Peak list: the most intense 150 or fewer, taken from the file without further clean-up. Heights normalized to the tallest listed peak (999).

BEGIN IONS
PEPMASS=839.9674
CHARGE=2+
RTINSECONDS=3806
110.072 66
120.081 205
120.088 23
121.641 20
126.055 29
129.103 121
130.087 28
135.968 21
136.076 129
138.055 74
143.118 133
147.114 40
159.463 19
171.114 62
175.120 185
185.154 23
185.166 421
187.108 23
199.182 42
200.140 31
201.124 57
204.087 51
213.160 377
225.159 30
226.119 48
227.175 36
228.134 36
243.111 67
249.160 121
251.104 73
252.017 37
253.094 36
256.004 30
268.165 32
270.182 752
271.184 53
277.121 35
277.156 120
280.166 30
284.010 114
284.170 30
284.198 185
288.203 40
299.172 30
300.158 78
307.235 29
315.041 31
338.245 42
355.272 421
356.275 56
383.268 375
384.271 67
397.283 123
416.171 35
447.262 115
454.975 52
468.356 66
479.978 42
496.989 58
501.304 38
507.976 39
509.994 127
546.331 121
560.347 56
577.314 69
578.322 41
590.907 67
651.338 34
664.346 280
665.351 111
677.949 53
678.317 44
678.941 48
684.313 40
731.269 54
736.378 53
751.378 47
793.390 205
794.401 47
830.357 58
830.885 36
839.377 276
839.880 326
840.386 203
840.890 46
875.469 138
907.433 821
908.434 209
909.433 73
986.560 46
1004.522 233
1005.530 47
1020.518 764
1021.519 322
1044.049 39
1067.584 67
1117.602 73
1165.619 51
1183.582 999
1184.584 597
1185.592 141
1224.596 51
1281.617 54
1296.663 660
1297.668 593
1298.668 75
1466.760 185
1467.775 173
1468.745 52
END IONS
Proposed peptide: LVGILYLNESGTMLR
Confidence: 99%
Next best: none
Chemical formula: C75H127N19O22S; Calculated monoisotopic mass: 1677.9124 Da; Precursor error: +4.7 ppm; Share of listed intensity explained: 69%; Protein: Transmembrane protein 186 (TMEM186, Q96B77); Residues: 127-141; Measured neutral mass: 1677.920 Da; Order taken from the database: L1-V2, G11-M13
Peak assignments: imm Y 136.076 | GI-28 internal 143.118 | GI internal 171.114 | y1 175.120 | a2 185.166 | IL-28 internal 199.182 | LN-28 internal 200.140 | b2 213.160 | IL internal 227.175 | LN internal 228.134 | LY-28 internal 249.160 | b3 270.182 | b3 M+1 271.184 | LY internal 277.156 | GIL internal 284.198 | y2 288.203 | a4 355.272 | a4 M+1 356.275 | b4 383.268 | b4 M+1 384.271 | GILY internal 447.262 | y5 577.314 | y5 M+1 578.322 | y6 664.346 | y6 M+1 665.351 | y7 793.390 | y7 M+1 794.401 | y8 907.433 | y8 M+1 908.434 | y8 M+2 909.433 | y9 1020.518 | y9 M+1 1021.519 | y10 1183.582 | y10 M+1 1184.584 | y10 M+2 1185.592 | y11 1296.663 | y11 M+1 1297.668 | y11 M+2 1298.668 | y13 1466.760 | y13 M+1 1467.775

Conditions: Taxon: Homo sapiens. The digesting enzyme was trypsin. Fragmentation = HCD.